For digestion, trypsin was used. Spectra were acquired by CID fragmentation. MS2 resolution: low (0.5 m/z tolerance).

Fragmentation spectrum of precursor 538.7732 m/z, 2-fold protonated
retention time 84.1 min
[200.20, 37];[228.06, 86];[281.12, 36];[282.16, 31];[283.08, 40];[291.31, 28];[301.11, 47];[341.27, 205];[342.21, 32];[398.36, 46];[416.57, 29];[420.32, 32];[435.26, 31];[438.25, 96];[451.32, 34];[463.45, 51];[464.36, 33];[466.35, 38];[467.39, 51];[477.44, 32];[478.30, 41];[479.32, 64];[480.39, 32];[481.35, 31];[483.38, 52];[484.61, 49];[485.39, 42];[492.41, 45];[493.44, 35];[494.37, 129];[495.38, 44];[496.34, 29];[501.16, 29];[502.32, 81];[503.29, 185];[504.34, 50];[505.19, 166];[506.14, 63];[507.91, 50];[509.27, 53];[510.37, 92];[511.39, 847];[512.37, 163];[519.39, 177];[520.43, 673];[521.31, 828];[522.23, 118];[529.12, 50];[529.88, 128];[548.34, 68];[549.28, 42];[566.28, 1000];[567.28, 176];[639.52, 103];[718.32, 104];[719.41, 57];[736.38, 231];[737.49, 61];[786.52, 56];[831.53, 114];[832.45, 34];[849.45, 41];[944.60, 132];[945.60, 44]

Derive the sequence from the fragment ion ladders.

A neutral mass of 1075.532 Da follows from the precursor at m/z 538.7732 with charge 2+.

y ladder (C-terminus first), start = water + proton (19.018):
y ion 291.31: +272.29 = an open gap
y ion 438.25: +146.94 = a gap consistent with F, or M(+15.99)
y ion 566.28: +128.03 = K/Q
y ion 736.38: +170.10 = tentatively A + V, or G + L/I, order unknown
y ion 849.45: +113.07 = L/I
Subtract the last y ion from the whole peptide (MH+): 227.09 = tentatively A + R, or K/Q + V, or L/I + N, order unknown

The b ladder begins at 1.007 (a proton) and is read from the N-terminus:
b2 228.06: +227.05 = tentatively A + R, or K/Q + V, or L/I + N, order unknown
b3 341.27: +113.21 = L/I
b4 398.36: +57.09 = G
b5 511.39: +113.03 = L/I
b6 639.52: +128.13 = K/Q
b7 786.52: +147.00 = a gap consistent with F, or M(+15.99)
b9 944.60: +158.08 = tentatively A + S, or G + T, order unknown
Going from the last b ion to the whole peptide (MH+ minus water): 113.93 = N

Together the steps give <gap 227.05>LGL(K/Q)<gap 147.00><gap 158.08>N, with each open stretch written as its mass. Read L as L or I.

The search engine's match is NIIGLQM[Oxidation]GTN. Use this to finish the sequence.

NI accounts for the 227.05 gap (calc. 227.127).
M[Oxidation] accounts for the 147.00 gap (calc. 147.035).
GT accounts for the 158.08 gap (calc. 158.069).
Peptide mass: 1075.533 Da (calculated).

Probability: 99%
Fragment ions: 200.20 a2, 228.06 b2, 291.31 y3, 341.27 b3, 398.36 b4, 438.25 y4, 483.38 a5, 494.37 b5-NH3, 495.38 b5-NH3 isotope, 511.39 b5, 512.37 b5 isotope, 529.88 precursor-H2O²⁺, 548.34 y5-H2O, 566.28 y5, 567.28 y5 isotope, 639.52 b6, 718.32 y7-H2O, 736.38 y7, 737.49 y7 isotope, 786.52 b7, 831.53 y8-H2O, 849.45 y8, 944.60 b9